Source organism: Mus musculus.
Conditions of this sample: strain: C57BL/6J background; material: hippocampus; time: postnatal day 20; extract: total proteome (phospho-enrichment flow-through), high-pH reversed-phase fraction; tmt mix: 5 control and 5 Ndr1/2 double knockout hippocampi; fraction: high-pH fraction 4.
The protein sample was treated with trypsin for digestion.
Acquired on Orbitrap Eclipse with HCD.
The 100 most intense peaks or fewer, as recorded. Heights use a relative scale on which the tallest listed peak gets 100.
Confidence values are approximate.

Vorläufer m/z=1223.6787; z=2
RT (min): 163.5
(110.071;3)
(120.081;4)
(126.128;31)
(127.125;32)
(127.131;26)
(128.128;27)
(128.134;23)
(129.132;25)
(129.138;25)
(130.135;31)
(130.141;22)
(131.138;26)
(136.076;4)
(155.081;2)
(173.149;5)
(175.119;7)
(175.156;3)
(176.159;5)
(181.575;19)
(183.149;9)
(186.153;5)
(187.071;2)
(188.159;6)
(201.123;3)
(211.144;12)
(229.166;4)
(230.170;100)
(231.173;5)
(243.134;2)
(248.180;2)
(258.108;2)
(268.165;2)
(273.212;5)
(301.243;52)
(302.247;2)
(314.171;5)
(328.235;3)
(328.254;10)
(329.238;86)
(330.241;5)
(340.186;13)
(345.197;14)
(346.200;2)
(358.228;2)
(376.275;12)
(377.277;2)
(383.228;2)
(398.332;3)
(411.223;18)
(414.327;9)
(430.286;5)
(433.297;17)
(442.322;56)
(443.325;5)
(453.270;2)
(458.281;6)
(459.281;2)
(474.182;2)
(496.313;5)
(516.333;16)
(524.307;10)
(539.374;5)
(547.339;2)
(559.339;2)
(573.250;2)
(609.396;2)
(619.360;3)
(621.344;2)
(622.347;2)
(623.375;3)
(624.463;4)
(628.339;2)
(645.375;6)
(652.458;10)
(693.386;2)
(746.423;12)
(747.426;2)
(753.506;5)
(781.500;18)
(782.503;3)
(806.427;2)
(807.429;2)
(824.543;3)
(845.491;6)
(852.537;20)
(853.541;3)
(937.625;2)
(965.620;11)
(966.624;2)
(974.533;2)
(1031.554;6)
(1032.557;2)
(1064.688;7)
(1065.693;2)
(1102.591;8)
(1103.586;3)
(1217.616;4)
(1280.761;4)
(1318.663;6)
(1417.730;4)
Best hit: (tmt)-VLPLEALVTDAGEVTEM(ox)GK(tmt)
How sure: very strong, 99%
Modified residues: a TMT 6/10/11-plex tag on the N-terminus, oxidation on M17 and a TMT 6/10/11-plex tag on K19 | Calculated mass: 2445.3442 Da | Share of listed intensity explained: 85% | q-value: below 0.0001 | From protein: Stalled ribosome sensor GCN1 (Gcn1, E9PVA8) | Protein's organism: Mus musculus | Observed mass: 2445.343 Da | Residues whose order the peaks leave open: T9-D10, A11-M17
Peak identities: intact tag = 230.170, b1 = 329.238, b2 = 442.322, a1 = 301.243, reporter ion = 127.125, reporter ion = 126.128, reporter ion = 130.135, reporter ion = 128.128, reporter ion = 131.138, reporter ion = 127.131, reporter ion = 129.132, reporter ion = 129.138, reporter ion = 128.134, reporter ion = 130.141, b6 = 852.537, b5 = 781.500, int. PLEA = 411.223, y2 = 433.297, y3-CH4SO = 516.333, int. PLE = 340.186, y5-CH4SO = 746.423, y1 = 376.275, int. LP = 211.144, b7 = 965.620, b4 = 652.458, int. PLEAL = 524.307, int. LP-CO = 183.149, a2 = 414.327, y9-CH4SO = 1102.591, b8 = 1064.688, y11-CH4SO = 1318.663, y4-CH4SO = 645.375, y8-CH4SO = 1031.554, y6-CH4SO = 845.491, b1 13C = 330.241, a5 = 753.506, b3 = 539.374, b2 13C = 443.325, int. LEA = 314.171, intact tag 13C = 231.173, a4 = 624.463, b10 = 1280.761, y12-CH4SO = 1417.730, y10-CH4SO = 1217.616, b6 13C = 853.541, b5 13C = 782.503, int. PLEALV = 623.375, int. VT = 201.123, y9-CH4SO 13C = 1103.586, a6 = 824.543, int. DA = 187.071, b7 13C = 966.624, int. LE = 243.134, a1 13C = 302.247, a7 = 937.625, int. LPLE = 453.270, y5-CH4SO 13C = 747.426, y7-CH4SO = 974.533, int. AGE = 258.108, b8 13C = 1065.693, y8-CH4SO 13C = 1032.557, y1 13C = 377.277